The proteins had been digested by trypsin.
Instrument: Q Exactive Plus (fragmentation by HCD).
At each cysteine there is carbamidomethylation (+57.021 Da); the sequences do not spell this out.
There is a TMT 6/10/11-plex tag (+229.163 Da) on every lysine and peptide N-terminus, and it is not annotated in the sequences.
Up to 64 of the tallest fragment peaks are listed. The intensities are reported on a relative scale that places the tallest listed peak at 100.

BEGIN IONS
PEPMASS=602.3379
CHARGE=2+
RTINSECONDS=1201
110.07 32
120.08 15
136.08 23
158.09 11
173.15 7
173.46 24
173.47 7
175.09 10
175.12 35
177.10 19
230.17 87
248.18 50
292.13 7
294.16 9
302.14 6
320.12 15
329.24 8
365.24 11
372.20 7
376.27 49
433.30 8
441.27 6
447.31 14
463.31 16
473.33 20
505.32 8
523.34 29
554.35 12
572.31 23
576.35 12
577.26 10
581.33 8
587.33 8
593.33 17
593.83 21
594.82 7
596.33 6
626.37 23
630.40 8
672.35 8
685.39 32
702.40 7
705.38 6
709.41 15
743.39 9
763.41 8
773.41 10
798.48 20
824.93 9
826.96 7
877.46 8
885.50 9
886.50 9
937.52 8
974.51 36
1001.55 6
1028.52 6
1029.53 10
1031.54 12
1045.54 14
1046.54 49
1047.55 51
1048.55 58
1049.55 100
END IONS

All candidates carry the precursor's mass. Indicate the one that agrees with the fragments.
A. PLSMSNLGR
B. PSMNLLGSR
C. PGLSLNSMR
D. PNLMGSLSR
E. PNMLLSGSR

E = PNMLLSGSR. Matches among the b and y ions: 2 for A, 3 for B, 2 for C, 6 for D and 8 for E.

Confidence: high
Fragment ions:
tag ion: 230.17
y1: 175.12
b4: 685.39
b3: 572.31
parent-17(2+): 593.83
b5: 798.48
parent-18(2+): 593.33
y1-17: 158.09
b6: 885.50
y7: 763.41
y8: 877.46
b2: 441.27
y3-17: 302.14